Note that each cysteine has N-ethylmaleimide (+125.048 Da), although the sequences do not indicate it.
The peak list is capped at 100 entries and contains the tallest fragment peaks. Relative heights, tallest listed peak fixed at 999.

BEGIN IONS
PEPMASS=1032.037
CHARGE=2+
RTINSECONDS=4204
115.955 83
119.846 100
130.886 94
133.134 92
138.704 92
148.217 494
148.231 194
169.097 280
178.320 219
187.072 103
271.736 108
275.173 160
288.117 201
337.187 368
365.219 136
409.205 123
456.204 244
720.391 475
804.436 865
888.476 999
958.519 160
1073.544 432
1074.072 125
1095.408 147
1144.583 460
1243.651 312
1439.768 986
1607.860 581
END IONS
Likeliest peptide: DATPAPAPVVADAEEAVALAGK [90%]
Modified residues: none; Theoretical neutral mass: 2062.0582 Da; Intensity explained: 78%; Backbone bonds with an ion: 9 of 21; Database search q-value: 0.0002; Measured neutral mass: 2062.059 Da; Order not shown by the fragments: D1-A2, P4-A5, P6-A7, P8-V9, A13-L19, A20-K22
Identified fragments:
888.476,y19^2
1439.768,y15
804.436,y17^2
1607.860,y17
720.391,y15^2
1144.583,y12
1073.544,y11
337.187,int PAPA
1243.651,y13
169.097,int PA
456.204,b5
288.117,b3
958.519,y10
275.173,y3
365.219,int PAPV
187.072,b2

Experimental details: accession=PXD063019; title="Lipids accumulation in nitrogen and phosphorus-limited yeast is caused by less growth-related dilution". The study's record names Yarrowia lipolytica and Rhodotorula toruloides. The protein sample was treated with trypsin for digestion. Fragmentation was carried out by HCD.